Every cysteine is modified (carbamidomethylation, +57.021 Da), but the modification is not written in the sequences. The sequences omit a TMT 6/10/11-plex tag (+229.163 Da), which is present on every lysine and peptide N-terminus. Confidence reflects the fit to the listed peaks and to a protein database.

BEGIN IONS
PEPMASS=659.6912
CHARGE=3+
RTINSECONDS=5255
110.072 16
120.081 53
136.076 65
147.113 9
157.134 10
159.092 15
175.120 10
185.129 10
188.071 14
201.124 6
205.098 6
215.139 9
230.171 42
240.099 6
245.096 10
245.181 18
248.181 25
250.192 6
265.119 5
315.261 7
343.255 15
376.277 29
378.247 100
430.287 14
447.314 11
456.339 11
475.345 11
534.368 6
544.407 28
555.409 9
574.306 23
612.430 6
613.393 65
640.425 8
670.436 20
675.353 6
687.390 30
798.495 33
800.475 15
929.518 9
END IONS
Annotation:
ion	m/z
b1	343.26
b2	456.34
b3	555.41
b4	670.44
b5	798.50
y2-H2O	201.12
a1	315.26
immonium F	120.08
intact tag	230.17
Sequences that fit:
1. LIVDQPM[Oxidation]FELNNVLS, probability 90%
Modified residues: oxidation on M7; Molecular formula: C86[13C]4H146N19[15N]O27S; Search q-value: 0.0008; Protein: FAD-dependent oxidoreductase domain-containing protein 1 homolog (l(2)37Bb, Q9VJ10); Species: Drosophila melanogaster; Precursor neutral mass: 1976.052 Da

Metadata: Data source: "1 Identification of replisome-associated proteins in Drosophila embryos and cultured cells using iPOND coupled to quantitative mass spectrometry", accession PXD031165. The sample is from Drosophila melanogaster. The sample: extract: iPOND streptavidin pull-down of EdU-labelled nascent chromatin; multiplexed conditions: EdU pulse and thymidine chase replicates. The peptides come from proteins digested with trypsin. Fragmentation mode: HCD.